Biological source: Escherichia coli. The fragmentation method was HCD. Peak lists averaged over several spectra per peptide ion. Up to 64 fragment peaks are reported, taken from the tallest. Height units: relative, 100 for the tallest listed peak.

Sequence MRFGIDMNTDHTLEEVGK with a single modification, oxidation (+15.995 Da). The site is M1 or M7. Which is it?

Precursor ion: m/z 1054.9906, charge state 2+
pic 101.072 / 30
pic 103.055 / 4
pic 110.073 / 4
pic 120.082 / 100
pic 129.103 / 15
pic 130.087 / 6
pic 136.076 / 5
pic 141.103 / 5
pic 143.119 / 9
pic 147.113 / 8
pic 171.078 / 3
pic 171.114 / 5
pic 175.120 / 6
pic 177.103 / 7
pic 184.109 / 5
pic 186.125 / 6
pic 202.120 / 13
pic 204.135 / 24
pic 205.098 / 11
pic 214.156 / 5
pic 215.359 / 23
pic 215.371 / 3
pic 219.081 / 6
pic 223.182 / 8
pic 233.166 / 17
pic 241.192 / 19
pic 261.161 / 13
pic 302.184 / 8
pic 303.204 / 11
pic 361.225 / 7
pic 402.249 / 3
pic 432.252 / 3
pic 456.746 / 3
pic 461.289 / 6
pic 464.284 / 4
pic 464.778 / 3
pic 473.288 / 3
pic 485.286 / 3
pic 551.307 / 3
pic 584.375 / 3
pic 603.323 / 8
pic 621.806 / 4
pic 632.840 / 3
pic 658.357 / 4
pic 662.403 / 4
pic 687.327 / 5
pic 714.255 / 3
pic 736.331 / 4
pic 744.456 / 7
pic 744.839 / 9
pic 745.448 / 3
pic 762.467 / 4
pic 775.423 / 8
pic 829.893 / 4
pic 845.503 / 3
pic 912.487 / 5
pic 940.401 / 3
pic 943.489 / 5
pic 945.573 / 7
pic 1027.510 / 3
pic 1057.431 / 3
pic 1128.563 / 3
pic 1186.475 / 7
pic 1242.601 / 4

Site: M1. Peptide: M(ox)RFGIDMNTDHTLEEVGK. M1 fits y12(2+) at 687.327, y13(2+) at 744.839 and y15(2+) at 829.893; the alternative, M7, fails to.

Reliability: 98%
Fragment assignments: 147.113 = y1 | 204.135 = y2 | 303.204 = y3 | 432.252 = y4 | 775.423 = y7 | 912.487 = y8 | 1027.510 = y9 | 1128.563 = y10 | 1242.601 = y11 | 621.806 = y11(2+) | 687.327 = y12(2+) | 744.839 = y13(2+) | 829.893 = y15(2+) | 129.103 = y1-H2O | 130.087 = y1-NH3 | 186.125 = y2-H2O | 143.119 = internal-GI-CO | 171.114 = internal-GI | 177.103 = internal-FG-CO | 205.098 = internal-FG | 110.073 = immonium H | 120.082 = immonium F